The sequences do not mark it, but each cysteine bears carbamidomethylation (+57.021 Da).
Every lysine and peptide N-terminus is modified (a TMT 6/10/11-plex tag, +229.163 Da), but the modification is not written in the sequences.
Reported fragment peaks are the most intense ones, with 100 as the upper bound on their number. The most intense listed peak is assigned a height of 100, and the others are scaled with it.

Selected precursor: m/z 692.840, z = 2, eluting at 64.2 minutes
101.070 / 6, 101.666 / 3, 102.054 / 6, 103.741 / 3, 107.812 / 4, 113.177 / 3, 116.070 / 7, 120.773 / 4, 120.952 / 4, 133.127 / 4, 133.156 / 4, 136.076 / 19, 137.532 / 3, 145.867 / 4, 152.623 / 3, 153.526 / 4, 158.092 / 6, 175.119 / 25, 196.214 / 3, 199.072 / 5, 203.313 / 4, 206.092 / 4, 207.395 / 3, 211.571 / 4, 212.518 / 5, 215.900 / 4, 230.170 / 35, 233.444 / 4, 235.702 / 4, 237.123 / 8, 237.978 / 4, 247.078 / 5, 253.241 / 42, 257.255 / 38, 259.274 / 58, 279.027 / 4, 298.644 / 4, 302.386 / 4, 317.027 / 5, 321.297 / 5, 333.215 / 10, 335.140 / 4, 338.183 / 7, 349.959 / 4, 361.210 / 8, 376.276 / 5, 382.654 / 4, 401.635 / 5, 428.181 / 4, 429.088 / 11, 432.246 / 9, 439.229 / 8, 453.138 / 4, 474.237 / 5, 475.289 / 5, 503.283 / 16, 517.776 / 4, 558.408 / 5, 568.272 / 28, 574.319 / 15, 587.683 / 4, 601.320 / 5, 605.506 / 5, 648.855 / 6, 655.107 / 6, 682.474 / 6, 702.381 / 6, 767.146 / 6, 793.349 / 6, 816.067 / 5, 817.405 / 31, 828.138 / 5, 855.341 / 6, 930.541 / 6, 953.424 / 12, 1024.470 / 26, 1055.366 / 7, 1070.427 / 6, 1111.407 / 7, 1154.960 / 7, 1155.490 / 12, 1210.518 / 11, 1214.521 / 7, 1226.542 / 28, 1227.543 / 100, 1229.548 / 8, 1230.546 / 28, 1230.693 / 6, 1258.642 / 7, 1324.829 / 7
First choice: MAAAQDETYR
Match probability: 0.99
Close rivals: none
Chemical formula: C55[13C]4H94N15[15N]O20S | Explained intensity: 31% | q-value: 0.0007 | Protein's organism: Mytilus galloprovincialis | Order not fixed by the main ion series: none
Explained peaks: 175.119 (y1), 338.183 (y2), 439.229 (y3), 568.272 (y4), 953.424 (y8), 1024.470 (y9), 361.210 (b1), 432.246 (b2), 503.283 (b3), 574.319 (b4), 702.381 (b5), 817.405 (b6), 158.092 (y1-NH3), 793.349 (y6-H2O), 333.215 (a1), 475.289 (a3), 101.070 (immonium Q), 102.054 (immonium E), 136.076 (immonium Y), 230.170 (cleaved tag)

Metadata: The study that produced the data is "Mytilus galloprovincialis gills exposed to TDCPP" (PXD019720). Taxon: Mytilus galloprovincialis. The sample: run type: fraction series; material: gills; mixed conditions: control, solvent control (acetone) and TDCPP 10 µg/L at 7 and 28 days; extract: high pH reversed-phase peptide fraction; fraction: fraction 1. Proteins were proteolysed with trypsin. The mass spectrometer was LTQ Orbitrap Elite.